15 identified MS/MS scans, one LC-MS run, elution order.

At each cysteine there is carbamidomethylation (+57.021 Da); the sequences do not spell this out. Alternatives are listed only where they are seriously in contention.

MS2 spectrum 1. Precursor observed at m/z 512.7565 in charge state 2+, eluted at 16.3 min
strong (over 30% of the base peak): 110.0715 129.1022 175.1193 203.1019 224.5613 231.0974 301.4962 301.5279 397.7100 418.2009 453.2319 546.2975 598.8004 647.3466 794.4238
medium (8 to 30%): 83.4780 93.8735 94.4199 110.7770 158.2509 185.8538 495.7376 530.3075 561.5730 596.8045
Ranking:
1. TEFTKQDR	0.99
Peak labels: 175.12 is y(1); 418.20 is y(3); 546.30 is y(4); 647.35 is y(5); 794.42 is y(6); 397.71 is y(6)++; 231.10 is b(2); 453.23 is y(7)-H2O++; 203.10 is a(2)

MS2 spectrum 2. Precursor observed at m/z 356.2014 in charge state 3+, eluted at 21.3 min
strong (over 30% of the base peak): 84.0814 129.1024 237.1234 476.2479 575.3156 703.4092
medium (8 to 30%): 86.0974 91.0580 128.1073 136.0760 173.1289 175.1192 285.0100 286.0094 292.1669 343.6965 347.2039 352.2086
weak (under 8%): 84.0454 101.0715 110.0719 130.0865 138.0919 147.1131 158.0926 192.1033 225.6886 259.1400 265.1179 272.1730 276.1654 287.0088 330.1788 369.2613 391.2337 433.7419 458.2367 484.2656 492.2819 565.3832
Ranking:
1. VTYKVEATR	0.99
Peak labels: 175.12 is y(1); 276.17 is y(2); 347.20 is y(3); 476.25 is y(4); 575.32 is y(5); 703.41 is y(6); 352.21 is y(6)++; 433.74 is y(7)++; 484.27 is y(8)++; 492.28 is b(4); 158.09 is y(1)-NH3; 259.14 is y(2)-NH3; 330.18 is y(3)-NH3; 458.24 is y(4)-H2O; 343.70 is y(6)-NH3++; 173.13 is a(2); 237.12 is TY-CO internal; 265.12 is TY internal; 292.17 is YK internal; 391.23 is YKV internal; 84.05 is imm. E-H2O; 84.08 is imm. K-NH3; 136.08 is imm. Y

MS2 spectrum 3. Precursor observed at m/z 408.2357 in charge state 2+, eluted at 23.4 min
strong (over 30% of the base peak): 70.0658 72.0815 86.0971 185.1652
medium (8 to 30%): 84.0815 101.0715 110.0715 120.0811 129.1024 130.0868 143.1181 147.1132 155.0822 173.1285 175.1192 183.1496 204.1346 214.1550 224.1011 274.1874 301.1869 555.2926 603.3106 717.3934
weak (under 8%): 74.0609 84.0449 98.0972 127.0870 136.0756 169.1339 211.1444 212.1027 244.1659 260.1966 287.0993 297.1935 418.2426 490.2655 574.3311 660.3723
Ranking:
1. VLDGNLGK	0.90
Peak labels: 147.11 is y(1); 204.13 is y(2); 603.31 is y(6); 129.10 is y(1)-H2O; 130.09 is y(1)-NH3; 185.17 is a(2); 287.10 is DGN internal; 72.08 is imm. V; 84.08 is imm. K-NH3; 86.10 is imm. L/I

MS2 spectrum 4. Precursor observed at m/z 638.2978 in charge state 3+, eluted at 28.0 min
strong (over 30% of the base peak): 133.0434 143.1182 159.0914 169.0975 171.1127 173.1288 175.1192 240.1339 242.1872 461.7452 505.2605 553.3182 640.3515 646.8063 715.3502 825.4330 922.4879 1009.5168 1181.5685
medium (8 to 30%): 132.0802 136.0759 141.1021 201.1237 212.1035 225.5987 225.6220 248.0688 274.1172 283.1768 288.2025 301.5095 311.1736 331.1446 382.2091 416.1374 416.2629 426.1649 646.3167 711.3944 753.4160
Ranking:
1. VACSWQGDSPNASHQLR	0.99
Peak labels: 175.12 is y(1); 288.20 is y(2); 416.26 is y(3); 553.32 is y(4); 640.35 is y(5); 711.39 is y(6); 825.43 is y(7); 922.49 is y(8); 461.75 is y(8)++; 1009.52 is y(9); 505.26 is y(9)++; 1181.57 is y(11); 171.11 is b(2); 331.14 is b(3); 646.32 is y(12)-H2O++; 646.81 is y(12)-NH3++; 143.12 is a(2); 212.10 is PN internal; 248.07 is CS internal; 274.12 is SW internal; 133.04 is imm. C(cam); 159.09 is imm. W

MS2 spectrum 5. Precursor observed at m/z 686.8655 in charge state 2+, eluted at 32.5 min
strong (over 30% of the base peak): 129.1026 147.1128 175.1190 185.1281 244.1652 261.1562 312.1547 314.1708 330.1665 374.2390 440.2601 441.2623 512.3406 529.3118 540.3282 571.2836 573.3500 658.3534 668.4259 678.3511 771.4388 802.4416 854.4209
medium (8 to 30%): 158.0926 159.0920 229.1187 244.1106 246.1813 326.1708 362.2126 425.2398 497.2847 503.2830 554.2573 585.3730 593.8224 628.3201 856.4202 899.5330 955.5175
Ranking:
1. WGETKLEPSVAR	0.90
Peak labels: 175.12 is y(1); 529.31 is y(5); 658.35 is y(6); 771.44 is y(7); 899.53 is y(8); 593.82 is y(11)++; 244.11 is b(2); 158.09 is y(1)-NH3; 441.26 is y(8)-H2O++; 678.35 is p-NH3++; 159.09 is imm. W

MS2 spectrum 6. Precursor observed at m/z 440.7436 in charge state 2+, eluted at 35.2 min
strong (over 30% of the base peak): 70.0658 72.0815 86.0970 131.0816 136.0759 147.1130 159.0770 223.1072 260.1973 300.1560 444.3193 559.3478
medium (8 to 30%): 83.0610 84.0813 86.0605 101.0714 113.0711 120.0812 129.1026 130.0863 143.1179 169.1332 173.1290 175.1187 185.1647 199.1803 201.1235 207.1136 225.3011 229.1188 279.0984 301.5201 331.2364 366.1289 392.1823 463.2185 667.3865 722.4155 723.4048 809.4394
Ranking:
1. ASYDLALK	0.99
Peak labels: 147.11 is y(1); 260.20 is y(2); 331.24 is y(3); 444.32 is y(4); 559.35 is y(5); 722.42 is y(6); 809.44 is y(7); 159.08 is b(2); 129.10 is y(1)-H2O; 130.09 is y(1)-NH3; 131.08 is a(2); 201.12 is DL-CO internal; 229.12 is DL internal; 279.10 is YD internal; 300.16 is DLA internal; 366.13 is SYD internal; 392.18 is YDL internal; 463.22 is YDLA internal; 84.08 is imm. K-NH3; 86.10 is imm. L/I; 136.08 is imm. Y

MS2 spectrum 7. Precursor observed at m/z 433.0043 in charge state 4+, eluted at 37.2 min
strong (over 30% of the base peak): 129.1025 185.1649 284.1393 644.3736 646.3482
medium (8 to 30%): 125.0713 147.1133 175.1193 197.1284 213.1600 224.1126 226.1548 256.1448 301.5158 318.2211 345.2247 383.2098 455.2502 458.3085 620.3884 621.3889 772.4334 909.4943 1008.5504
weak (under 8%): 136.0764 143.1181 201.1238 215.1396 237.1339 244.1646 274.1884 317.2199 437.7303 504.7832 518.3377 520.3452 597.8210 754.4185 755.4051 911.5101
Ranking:
1. IVPKPWVHQGELAVR	0.99
Peak labels: 175.12 is y(1); 274.19 is y(2); 345.22 is y(3); 458.31 is y(4); 644.37 is y(6); 772.43 is y(7); 909.49 is y(8); 455.25 is y(8)++; 1008.55 is y(9); 504.78 is y(9)++; 597.82 is y(10)++; 646.35 is y(11)++; 213.16 is b(2); 754.42 is y(7)-H2O; 755.41 is y(7)-NH3; 518.34 is b(5)-NH3; 185.16 is a(2); 197.13 is VP internal; 226.15 is PK internal; 237.13 is VH internal; 256.14 is PW-CO internal; 284.14 is PW internal; 383.21 is PWV internal

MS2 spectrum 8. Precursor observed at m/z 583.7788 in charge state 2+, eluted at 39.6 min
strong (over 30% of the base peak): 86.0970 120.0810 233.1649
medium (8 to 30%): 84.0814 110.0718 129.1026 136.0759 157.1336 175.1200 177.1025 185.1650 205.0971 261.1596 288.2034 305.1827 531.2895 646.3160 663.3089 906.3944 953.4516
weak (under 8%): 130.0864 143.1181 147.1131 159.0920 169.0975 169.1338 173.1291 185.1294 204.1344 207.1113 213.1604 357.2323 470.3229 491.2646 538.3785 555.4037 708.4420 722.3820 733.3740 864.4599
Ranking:
1. FLNEGDWTGK	0.99
Peak labels: 147.11 is y(1); 204.13 is y(2); 305.18 is y(3); 491.26 is y(4); 663.31 is y(6); 906.39 is y(8); 261.16 is b(2); 129.10 is y(1)-H2O; 130.09 is y(1)-NH3; 233.16 is a(2); 84.08 is imm. K-NH3; 86.10 is imm. L/I; 120.08 is imm. F; 159.09 is imm. W

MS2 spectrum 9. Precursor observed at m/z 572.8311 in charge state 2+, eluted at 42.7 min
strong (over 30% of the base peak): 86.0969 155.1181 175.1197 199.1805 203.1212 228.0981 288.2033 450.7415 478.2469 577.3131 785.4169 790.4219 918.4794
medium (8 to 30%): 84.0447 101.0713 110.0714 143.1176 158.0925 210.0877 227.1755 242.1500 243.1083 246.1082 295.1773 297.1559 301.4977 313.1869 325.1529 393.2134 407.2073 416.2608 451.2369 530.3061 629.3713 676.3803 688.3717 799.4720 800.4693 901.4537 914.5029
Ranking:
1. LLQNVVATMR	0.99
Peak labels: 175.12 is y(1); 407.21 is y(3); 478.25 is y(4); 577.31 is y(5); 676.38 is y(6); 790.42 is y(7); 918.48 is y(8); 227.18 is b(2); 158.09 is y(1)-NH3; 901.45 is y(8)-NH3; 450.74 is y(8)-H2O++; 451.24 is y(8)-NH3++; 199.18 is a(2); 242.15 is LQ internal; 243.11 is QN internal; 313.19 is NVV internal; 84.04 is imm. Q-NH3; 86.10 is imm. L/I; 101.07 is imm. Q
Probable second peptide in the scan: VMDGLVNGALR/2 at m/z 572.81, with 288.20 is y(2); 416.26 is y(4); 530.31 is y(5); 629.37 is y(6); 914.50 is y(9)

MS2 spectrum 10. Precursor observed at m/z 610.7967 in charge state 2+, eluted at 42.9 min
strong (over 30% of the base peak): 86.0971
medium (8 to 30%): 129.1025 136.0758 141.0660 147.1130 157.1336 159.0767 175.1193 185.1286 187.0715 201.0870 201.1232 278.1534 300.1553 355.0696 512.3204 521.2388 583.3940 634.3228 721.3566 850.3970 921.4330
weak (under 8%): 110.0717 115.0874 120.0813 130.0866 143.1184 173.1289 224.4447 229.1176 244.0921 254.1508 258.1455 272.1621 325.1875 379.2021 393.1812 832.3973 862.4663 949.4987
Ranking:
1. ADLAESLGADMK	0.99
Peak labels: 147.11 is y(1); 278.15 is y(2); 393.18 is y(3); 521.24 is y(5); 634.32 is y(6); 721.36 is y(7); 850.40 is y(8); 921.43 is y(9); 187.07 is b(2); 300.16 is b(3); 129.10 is y(1)-H2O; 130.09 is y(1)-NH3; 159.08 is a(2); 272.16 is a(3); 157.13 is LA-CO internal; 173.13 is SL-CO internal; 185.13 is LA internal; 201.09 is AE internal; 201.12 is SL internal; 229.12 is DL internal; 244.09 is GAD internal; 258.15 is SLG internal; 86.10 is imm. L/I

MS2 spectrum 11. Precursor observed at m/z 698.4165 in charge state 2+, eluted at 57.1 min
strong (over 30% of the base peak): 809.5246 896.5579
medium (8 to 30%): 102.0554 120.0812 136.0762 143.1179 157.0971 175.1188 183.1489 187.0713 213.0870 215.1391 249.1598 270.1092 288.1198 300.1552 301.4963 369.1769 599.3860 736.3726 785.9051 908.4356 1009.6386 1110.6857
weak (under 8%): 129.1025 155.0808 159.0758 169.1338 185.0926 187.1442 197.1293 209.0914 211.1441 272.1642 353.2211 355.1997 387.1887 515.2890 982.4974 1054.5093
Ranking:
1. VGETLSPLPLTLR	0.99
Peak labels: 175.12 is y(1); 599.39 is y(5); 809.52 is y(7); 896.56 is y(8); 1009.64 is y(9); 1110.69 is y(10); 157.10 is b(2); 387.19 is b(4); 369.18 is b(4)-H2O; 129.10 is a(2); 159.08 is GE-CO internal; 183.15 is PL-CO internal; 185.09 is SP internal; 187.07 is GE internal; 187.14 is TL-CO internal; 197.13 is TL-H2O internal; 211.14 is PL internal; 215.14 is TL internal; 270.11 is GET-H2O internal; 288.12 is GET internal; 102.06 is imm. E

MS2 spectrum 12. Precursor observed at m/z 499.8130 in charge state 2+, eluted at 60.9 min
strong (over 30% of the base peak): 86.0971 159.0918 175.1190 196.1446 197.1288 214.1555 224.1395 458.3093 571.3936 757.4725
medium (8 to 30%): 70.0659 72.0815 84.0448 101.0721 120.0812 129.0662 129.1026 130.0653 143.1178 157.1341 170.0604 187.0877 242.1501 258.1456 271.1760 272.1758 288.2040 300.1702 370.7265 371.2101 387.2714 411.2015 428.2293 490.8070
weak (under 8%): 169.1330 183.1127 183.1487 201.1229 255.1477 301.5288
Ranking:
1. QLWLAVLR	0.99
Peak labels: 175.12 is y(1); 288.20 is y(2); 387.27 is y(3); 458.31 is y(4); 571.39 is y(5); 757.47 is y(6); 242.15 is b(2); 428.23 is b(3); 271.18 is y(2)-NH3; 370.73 is y(6)-NH3++; 224.14 is b(2)-H2O; 411.20 is b(3)-NH3; 101.07 is a(1); 214.16 is a(2); 490.81 is p-H2O++; 272.18 is LW-CO internal; 300.17 is LW internal; 371.21 is WLA internal; 72.08 is imm. V; 84.04 is imm. Q-NH3; 86.10 is imm. L/I; 159.09 is imm. W

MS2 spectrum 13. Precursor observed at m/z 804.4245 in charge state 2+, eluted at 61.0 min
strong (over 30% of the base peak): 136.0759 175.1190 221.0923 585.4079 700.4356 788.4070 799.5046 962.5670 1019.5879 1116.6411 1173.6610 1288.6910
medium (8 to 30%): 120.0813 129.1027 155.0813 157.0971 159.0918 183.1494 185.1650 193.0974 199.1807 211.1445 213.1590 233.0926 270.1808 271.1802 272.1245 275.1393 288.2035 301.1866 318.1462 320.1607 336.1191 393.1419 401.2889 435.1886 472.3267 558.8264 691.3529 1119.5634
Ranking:
1. YGVDGPGYVDLALLR	0.99
Peak labels: 175.12 is y(1); 288.20 is y(2); 401.29 is y(3); 472.33 is y(4); 585.41 is y(5); 700.44 is y(6); 799.50 is y(7); 962.57 is y(8); 1019.59 is y(9); 1116.64 is y(10); 558.83 is y(10)++; 1173.66 is y(11); 1288.69 is y(12); 221.09 is b(2); 320.16 is b(3); 435.19 is b(4); 271.18 is y(2)-NH3; 193.10 is a(2); 129.10 is GV-CO internal; 155.08 is GP internal; 157.10 is GV internal; 272.12 is GVD internal; 318.15 is PGY internal; 136.08 is imm. Y

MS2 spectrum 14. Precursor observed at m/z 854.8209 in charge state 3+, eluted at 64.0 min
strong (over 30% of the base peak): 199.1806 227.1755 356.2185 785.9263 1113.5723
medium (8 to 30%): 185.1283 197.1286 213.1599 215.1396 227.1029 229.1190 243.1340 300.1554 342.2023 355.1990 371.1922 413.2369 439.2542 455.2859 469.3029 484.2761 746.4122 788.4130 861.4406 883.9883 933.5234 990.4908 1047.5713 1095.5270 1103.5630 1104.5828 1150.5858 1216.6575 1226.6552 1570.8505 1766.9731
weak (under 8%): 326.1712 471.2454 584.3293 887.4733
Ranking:
1. LLELVEVPVPEKLLEDEVNTRK	0.99
Peak labels: 746.41 is y(6); 861.44 is y(7); 990.49 is y(8); 1103.56 is y(9); 1216.66 is y(10); 1570.85 is y(13); 785.93 is y(13)++; 1766.97 is y(15); 883.99 is y(15)++; 933.52 is y(16)++; 1047.57 is y(18)++; 227.18 is b(2); 356.22 is b(3); 469.30 is b(4); 199.18 is a(2); 197.13 is VP internal; 213.16 is LV internal; 215.14 is LE-CO internal; 227.10 is PE internal; 229.12 is VE internal; 243.13 is LE internal; 326.17 is EVP internal; 342.20 is ELV internal; 355.20 is PEK internal; 455.29 is LELV internal; 471.25 is ELVE internal

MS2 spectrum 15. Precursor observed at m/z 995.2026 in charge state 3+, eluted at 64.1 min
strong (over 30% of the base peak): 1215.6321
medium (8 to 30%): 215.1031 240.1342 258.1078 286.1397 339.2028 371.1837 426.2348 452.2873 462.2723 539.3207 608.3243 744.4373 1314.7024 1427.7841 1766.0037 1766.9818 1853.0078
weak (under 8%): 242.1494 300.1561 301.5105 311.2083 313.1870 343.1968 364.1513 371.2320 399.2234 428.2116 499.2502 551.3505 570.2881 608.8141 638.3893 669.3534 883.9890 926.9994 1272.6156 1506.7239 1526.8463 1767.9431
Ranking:
1. VDALQAAYEAVSPAAVLVPSSAEGKEIAAR	0.90
Peak labels: 744.44 is y(7); 1215.63 is y(12); 608.32 is y(12)++; 1314.70 is y(13); 1427.78 is y(14); 1526.85 is y(15); 1853.01 is y(19); 927.00 is y(19)++; 215.10 is b(2); 286.14 is b(3); 399.22 is b(4); 669.35 is b(7); 240.13 is PAA internal; 242.15 is LQ internal; 258.11 is AEG internal; 300.16 is DAL internal; 313.19 is ALQ internal; 339.20 is PAAV internal; 364.15 is AYE internal; 428.21 is DALQ internal; 452.29 is PAAVL internal

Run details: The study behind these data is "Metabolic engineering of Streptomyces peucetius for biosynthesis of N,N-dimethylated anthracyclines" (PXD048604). The sample was taken from Streptomyces peucetius subsp. caesius. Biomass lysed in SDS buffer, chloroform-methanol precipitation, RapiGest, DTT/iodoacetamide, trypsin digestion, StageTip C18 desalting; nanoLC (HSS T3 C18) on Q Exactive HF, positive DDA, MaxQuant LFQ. Enzyme: trypsin. The instrument was Q Exactive HF, and the fragmentation method was HCD.